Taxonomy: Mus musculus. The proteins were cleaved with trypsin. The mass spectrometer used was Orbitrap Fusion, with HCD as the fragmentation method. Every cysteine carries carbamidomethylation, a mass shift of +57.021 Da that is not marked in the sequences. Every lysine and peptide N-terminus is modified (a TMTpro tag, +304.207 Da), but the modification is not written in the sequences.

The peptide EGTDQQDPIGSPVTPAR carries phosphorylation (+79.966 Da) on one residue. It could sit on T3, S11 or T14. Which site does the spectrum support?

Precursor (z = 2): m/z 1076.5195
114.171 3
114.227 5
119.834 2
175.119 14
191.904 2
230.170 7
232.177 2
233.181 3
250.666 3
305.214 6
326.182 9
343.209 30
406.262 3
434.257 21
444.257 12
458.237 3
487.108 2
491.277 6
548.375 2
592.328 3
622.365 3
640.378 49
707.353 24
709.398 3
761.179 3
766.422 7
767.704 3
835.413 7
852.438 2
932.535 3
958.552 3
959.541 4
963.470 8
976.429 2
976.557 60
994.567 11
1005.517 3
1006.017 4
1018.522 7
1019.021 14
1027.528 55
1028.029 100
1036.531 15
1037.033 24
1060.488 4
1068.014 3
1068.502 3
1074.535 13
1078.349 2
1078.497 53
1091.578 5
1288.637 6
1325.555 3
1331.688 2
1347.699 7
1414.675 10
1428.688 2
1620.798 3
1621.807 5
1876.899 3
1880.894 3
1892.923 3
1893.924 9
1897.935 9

Site = S11; peptide = EGTDQQDPIGS[+79.9663]PVTPAR. Compatible with y4 at 444.257 and y6 at 640.378: S11. Not compatible: T14. Localization to S11 is in line with b4 at 707.353, y10 at 1074.535 and b7 at 1078.497; localization to T3 is not.

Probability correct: 0.99
Fragment ions: y1 (175.12) | y3 (343.21) | y4 (444.26) | y6 (640.38) | y10 (1074.54) | b1 (434.26) | b2 (491.28) | b3 (592.33) | b4 (707.35) | b5 (835.41) | b6 (963.47) | b7 (1078.50) | b9 (1288.64) | y3-17 (326.18) | y6-18 (622.37) | y7-98 (709.40) | y8-98 (766.42) | y10-98 (976.56) | y11-98 (1091.58) | y13-98 (1347.70) | y16-98 (1620.80) | b7-18 (1060.49) | b11-98 (1414.68) | a1 (406.26) | prec-98^2 (1027.53) | whole tag (305.21) | prec-98^2+i (1028.03) | y16-98+i (1621.81)